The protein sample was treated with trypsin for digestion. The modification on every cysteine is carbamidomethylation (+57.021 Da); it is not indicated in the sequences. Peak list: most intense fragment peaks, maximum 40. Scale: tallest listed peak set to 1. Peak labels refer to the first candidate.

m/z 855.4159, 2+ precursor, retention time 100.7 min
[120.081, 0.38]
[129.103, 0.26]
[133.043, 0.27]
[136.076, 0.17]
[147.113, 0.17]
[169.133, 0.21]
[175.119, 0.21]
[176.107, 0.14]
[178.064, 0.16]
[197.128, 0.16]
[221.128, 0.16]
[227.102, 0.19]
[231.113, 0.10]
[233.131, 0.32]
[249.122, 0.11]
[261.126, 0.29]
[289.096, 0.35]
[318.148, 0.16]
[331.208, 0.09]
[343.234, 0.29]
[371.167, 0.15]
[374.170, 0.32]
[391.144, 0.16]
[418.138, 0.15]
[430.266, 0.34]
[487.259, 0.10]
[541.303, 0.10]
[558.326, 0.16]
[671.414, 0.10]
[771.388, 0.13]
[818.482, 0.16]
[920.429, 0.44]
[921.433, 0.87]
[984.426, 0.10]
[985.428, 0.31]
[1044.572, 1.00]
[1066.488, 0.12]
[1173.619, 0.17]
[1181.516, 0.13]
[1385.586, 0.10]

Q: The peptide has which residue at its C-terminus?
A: Lysine, written K.

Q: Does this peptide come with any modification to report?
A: No modification to report.

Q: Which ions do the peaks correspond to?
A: {"147.113": "y(1) +K", "343.234": "y(3) +PV", "430.266": "y(4) +S", "558.326": "y(5) +Q", "671.414": "y(6) +I", "818.482": "y(7) +F", "1044.572": "y(9) +PE", "1173.619": "y(10) +E", "249.122": "b(2) +FT", "129.103": "y(1)-H2O", "541.303": "y(5)-NH3", "231.113": "b(2)-H2O", "391.144": "b(3)-H2O", "221.128": "a(2)", "374.170": "PEF internal", "418.138": "CQE internal", "120.081": "F immonium", "133.043": "C(cam) immonium"}

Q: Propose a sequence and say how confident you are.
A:
- FTCQEPEFIQSPVK, near certain

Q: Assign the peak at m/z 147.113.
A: m/z 147.113 = y(1); the last residue (K), charge 1+.